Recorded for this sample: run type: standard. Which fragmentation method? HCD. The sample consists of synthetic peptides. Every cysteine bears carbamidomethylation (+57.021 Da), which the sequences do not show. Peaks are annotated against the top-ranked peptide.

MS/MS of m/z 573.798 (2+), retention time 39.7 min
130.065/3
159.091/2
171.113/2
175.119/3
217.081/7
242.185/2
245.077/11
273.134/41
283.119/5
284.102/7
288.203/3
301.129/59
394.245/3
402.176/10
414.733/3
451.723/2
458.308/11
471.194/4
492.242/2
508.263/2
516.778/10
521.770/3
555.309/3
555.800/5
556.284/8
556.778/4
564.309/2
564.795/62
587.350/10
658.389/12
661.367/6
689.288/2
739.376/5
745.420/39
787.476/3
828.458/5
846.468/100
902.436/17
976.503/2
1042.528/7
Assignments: 175.119 y1 +R | 288.203 y2 +L | 458.308 y4 +GL | 587.350 y5 +E | 658.389 y6 +A | 745.420 y7 +S | 846.468 y8 +T | 516.778 y9 2+ +W | 301.129 b2 +NW | 402.176 b3 +T | 689.288 b6 +SAE | 828.458 y8-H2O | 414.733 y8-H2O 2+ | 508.263 y9-NH3 2+ | 283.119 b2-H2O | 284.102 b2-NH3 | 471.194 b4-H2O | 273.134 a2 | 564.795 precursor-H2O 2+ | 171.113 int GL | 159.091 immonium W
Possible identities:
1. NWTSAEGLLR | 0.99
Modifications: none | Molecular formula: C50H79N15O16 | Calculated monoisotopic mass: 1145.5829 Da | Bond coverage: 8 of 9 | Order not fixed by the main ion series: G7-L8